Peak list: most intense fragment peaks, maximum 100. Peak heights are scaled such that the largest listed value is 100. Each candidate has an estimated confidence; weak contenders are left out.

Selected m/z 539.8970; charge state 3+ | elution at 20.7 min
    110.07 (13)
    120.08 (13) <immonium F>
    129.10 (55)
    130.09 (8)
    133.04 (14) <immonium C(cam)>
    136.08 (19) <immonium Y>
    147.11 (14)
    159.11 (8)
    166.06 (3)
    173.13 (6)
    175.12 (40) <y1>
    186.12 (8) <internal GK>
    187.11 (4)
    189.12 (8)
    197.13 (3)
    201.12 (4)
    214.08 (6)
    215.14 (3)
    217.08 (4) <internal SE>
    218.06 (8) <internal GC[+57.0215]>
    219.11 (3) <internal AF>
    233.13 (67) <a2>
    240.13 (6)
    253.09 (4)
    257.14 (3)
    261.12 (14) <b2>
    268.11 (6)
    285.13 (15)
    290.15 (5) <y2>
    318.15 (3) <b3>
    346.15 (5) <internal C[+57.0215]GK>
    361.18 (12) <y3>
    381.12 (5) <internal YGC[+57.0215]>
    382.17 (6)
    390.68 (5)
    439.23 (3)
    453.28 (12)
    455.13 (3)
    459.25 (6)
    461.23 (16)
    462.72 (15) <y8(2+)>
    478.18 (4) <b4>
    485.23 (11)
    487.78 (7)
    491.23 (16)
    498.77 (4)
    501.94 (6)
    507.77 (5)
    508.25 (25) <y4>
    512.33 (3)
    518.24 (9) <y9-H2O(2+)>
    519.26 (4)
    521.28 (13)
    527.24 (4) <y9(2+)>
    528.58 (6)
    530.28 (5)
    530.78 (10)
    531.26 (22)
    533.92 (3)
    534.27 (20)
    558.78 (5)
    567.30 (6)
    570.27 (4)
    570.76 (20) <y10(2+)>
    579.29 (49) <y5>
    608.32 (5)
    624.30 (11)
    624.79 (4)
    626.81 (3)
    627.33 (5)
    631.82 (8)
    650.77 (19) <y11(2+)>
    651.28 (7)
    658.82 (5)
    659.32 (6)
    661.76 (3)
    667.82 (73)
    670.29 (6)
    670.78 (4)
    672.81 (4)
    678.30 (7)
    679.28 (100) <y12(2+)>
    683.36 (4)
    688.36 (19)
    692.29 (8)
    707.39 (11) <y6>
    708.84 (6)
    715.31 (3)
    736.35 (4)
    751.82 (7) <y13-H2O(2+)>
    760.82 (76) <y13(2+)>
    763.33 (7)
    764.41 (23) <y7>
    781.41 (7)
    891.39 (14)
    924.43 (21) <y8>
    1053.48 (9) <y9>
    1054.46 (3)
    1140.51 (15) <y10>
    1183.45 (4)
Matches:
- PYGC[+57.0215]SEC[+57.0215]GKAFADR	high
Modifications: carbamidomethylation on C4 and carbamidomethylation on C7
Molecular formula: C67H100N20O23S2
Bond coverage: 13 of 13

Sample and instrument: Tandem mass spectra were obtained by HCD. Source: synthetic peptides.